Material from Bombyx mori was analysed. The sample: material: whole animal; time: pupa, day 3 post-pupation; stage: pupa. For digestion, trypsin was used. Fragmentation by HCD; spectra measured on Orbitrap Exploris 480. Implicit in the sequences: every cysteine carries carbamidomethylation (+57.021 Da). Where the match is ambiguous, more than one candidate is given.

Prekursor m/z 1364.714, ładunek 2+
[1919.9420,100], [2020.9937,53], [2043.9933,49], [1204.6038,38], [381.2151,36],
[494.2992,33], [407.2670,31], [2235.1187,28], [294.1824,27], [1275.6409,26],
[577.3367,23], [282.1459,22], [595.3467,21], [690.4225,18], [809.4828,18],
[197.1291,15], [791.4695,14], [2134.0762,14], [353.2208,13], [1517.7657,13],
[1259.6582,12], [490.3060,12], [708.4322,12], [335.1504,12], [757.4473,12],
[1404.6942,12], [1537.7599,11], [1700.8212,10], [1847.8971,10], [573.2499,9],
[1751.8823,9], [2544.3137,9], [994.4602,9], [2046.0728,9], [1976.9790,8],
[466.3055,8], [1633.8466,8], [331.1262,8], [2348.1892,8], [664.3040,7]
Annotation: 197.1291: PV internal | 282.1459: b3 | 294.1824: PPV internal | 335.1504: y2 | 353.2208: a4 | 381.2151: b4 | 407.2670: PPVI internal | 466.3055: a5 | 494.2992: b5 | 577.3367: b6-H2O | 595.3467: b6 | 664.3040: y5 | 690.4225: b7-H2O | 708.4322: b7 | 791.4695: b8-H2O | 809.4828: b8 | 994.4602: y9 | 1204.6038: y11 | 1275.6409: y12 | 1404.6942: y13 | 1517.7657: y14 | 1751.8823: y16 | 1919.9420: y18 | 2020.9937: y19 | 2134.0762: y20 | 2235.1187: y21 | 2348.1892: y22 | 2544.3137: y24
Best hit: SPPVITITPASFLEAPLGSSVTVECR (0.99)
PTMs: only the fixed ones | Monoisotopic mass: 2727.4153 Da | Share of listed intensity explained: 80% | Backbone bonds with an ion: 15 of 25 | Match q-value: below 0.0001 | Precursor neutral mass: 2727.413 Da | Stretches of unproven order: S1-P2, P9-A10, S11-F12, P16-L17, G18-V21, T22-E24, C25-R26